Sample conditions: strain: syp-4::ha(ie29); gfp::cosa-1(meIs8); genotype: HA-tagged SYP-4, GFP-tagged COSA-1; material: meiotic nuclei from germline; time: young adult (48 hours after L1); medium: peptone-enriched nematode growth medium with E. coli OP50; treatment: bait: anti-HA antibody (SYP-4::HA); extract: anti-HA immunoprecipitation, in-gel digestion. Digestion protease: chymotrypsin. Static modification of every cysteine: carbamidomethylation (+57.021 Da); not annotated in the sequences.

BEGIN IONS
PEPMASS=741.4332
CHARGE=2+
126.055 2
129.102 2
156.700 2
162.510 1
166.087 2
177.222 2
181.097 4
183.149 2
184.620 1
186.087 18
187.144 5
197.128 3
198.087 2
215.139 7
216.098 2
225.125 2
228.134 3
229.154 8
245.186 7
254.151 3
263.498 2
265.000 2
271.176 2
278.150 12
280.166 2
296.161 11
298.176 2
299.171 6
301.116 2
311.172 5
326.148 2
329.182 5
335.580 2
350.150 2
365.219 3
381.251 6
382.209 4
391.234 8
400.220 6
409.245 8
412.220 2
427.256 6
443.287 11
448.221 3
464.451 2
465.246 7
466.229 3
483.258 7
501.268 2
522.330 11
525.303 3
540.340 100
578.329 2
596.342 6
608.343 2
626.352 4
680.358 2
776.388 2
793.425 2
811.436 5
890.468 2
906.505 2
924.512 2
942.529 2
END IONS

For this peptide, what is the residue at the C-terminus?
Residue: leucine or isoleucine (L/I).

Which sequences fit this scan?
1. ANITTINTLPPTLL, 99%

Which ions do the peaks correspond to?
186.087 (b2), 187.144 (int(IT-CO)), 197.128 (int(IT-H2O)), 198.087 (int(NT-H2O)), 215.139 (int(IT)), 216.098 (int(NT)), 228.134 (int(NI)), 245.186 (y2), 271.176 (a3), 278.150 (int(PPT-H2O)), 296.161 (int(PPT)), 299.171 (b3), 311.172 (int(NIT-H2O)), 329.182 (int(NIT)), 382.209 (b4-H2O), 400.220 (b4), 409.245 (int(TLPP)), 443.287 (y4), 483.258 (b5-H2O), 501.268 (b5), 522.330 (y5-H2O), 540.340 (y5), 596.342 (b6-H2O), 811.436 (b8-H2O), 924.512 (b9-H2O), 942.529 (b9)

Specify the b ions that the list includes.
b2, b3, b4, b5 and b9.

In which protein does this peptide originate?
Very-long-chain 3-oxooacyl-coA reductase let-767 (let-767, Q09517), residues 155 to 168.